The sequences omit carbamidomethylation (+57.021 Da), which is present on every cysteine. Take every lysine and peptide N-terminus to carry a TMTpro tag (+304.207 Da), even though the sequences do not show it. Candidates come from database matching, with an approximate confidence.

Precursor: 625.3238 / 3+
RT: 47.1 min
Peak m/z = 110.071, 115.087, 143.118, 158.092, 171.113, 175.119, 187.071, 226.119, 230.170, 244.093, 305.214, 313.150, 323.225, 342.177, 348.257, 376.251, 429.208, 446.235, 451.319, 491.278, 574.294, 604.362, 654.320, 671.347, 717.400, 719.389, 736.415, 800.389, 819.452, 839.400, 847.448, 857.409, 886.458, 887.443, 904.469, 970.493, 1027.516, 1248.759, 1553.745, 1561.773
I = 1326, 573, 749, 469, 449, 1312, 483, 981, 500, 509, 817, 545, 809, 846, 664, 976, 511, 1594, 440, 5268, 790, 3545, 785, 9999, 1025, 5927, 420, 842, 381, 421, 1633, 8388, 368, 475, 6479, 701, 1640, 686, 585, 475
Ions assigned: y(6) (671.347), y(8) (857.409), b(6) (904.469), b(4) (719.389), b(2) (491.278), b(3) (604.362), y(10) (1027.516), b(5) (847.448), y(4) (446.235), y(1) (175.119), int(PQ) (226.119), b(1) (376.251), y(3)-NH3 (342.177), y(7) (800.389), tag ion (305.214), y(5) (574.294), y(6)-NH3 (654.320), int(GI-CO) (143.118), y(9) (970.493), a(1) (348.257), int(PQS) (313.150), y(8)++ (429.208), int(N[+0.9840]Q) (244.093), int(GE) (187.071), b(6)-NH3 (887.443), y(1)-NH3 (158.092), int(GI) (171.113), y(8)-H2O (839.400), a(5) (819.452), b(6)-H2O (886.458)
Rank 1: ADLN[+0.9840]QGIGEPQSPSR
Posterior probability: 99%
PTMs: deamidation on N4 | Error: -0.3 ppm | Explained intensity: 90% | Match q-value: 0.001 | Measured neutral mass: 1872.950 Da

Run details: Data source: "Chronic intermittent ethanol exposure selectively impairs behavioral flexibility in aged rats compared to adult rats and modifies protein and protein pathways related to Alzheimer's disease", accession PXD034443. Organism: Rattus norvegicus. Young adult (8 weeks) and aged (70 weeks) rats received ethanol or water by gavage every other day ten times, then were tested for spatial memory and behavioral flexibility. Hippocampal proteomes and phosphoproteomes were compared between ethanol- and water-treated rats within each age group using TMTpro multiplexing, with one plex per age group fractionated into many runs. Sample conditions: material: hippocampus; time: aged (70 weeks old at start); tmt mix: ethanol gavage and water gavage rats; fraction: 10. Digested with trypsin. Mass spectrometer: Q Exactive HF.